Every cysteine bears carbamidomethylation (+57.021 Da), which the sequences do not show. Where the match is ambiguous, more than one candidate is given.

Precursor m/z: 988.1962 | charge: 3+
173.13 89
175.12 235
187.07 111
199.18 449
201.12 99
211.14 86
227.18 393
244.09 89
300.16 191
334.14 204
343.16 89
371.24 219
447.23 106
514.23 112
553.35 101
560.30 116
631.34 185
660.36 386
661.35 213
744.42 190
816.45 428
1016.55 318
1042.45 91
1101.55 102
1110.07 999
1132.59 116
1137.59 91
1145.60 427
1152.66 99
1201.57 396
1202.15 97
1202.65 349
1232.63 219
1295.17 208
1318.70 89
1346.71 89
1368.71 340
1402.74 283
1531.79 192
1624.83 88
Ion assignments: none made
Candidates: no confident match
Observed mass: 2961.567 Da

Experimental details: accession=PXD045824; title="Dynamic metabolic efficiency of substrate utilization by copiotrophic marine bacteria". Organisms in this study: Alteromonas macleodii and Ruegeria pomeroyi DSS-3. Sample conditions: strain: DSS-3; material: cells; medium: acetate. Digested with trypsin. Mass spectrometer used: Orbitrap Fusion.